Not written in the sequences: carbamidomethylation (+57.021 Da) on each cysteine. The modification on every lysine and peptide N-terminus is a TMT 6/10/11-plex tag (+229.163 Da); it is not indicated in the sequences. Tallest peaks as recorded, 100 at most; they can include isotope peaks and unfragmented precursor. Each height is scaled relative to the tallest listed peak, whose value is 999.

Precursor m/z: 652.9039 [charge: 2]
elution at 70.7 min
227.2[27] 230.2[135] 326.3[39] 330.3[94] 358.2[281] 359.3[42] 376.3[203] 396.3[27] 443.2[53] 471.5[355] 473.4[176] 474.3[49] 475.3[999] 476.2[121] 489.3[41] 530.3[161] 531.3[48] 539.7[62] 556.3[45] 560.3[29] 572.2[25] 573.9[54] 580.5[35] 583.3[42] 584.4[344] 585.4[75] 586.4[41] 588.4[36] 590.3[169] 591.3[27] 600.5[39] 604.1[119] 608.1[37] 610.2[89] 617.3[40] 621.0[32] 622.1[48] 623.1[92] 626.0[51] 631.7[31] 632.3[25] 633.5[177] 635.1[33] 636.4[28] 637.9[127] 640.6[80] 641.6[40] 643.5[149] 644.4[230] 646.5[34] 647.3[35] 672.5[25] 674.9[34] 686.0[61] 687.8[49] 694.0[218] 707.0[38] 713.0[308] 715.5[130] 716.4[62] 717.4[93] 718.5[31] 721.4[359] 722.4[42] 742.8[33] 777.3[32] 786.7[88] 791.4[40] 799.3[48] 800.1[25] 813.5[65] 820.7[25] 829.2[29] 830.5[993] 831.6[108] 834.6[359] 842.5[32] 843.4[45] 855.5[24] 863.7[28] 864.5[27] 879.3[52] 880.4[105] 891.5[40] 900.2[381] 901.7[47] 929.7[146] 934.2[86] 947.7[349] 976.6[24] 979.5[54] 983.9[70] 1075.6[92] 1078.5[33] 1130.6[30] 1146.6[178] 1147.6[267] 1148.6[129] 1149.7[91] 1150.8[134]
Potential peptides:
* QLIMDVK, 0.99
Modifications: only the fixed ones | Elemental formula: C53[13C]8H107N11[15N]2O15S | Theoretical neutral mass: 1303.7939 Da | Precursor error: -0.5 ppm | Intensity explained: 47% | Cleavages seen: 6 of 6 | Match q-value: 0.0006 | Protein match: Solute carrier family 15 member 2 (SLC15A2, Q16348) | Neutral mass: 1303.793 Da
Identified fragments: a1 = 330.3; b1 = 358.2; y1 = 376.3; b2 = 471.5; y2 = 475.3; y2 isotope = 476.2; a3 = 556.3; b3 = 584.4; b3 isotope = 585.4; y3 = 590.3; y3 isotope = 591.3; b4 = 715.5; b4 isotope = 716.4; y4 = 721.4; y4 isotope = 722.4; b5-NH3 = 813.5; b5 = 830.5; b5 isotope = 831.6; y5 = 834.6; y6 = 947.7

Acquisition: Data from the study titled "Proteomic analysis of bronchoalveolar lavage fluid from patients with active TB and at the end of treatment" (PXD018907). The sample comes from Homo sapiens. Conditions of this sample: material: bronchoalveolar lavage fluid supernatant; mixed groups: active TB pretreatment and end of treatment in one TMT set; extract: albumin and IgG depleted, C18 StageTip fractionated peptides; fraction: fraction 6. Digestion was done with trypsin. Measured on Orbitrap Fusion Lumos (CID). MS2 resolution: low (0.5 m/z tolerance).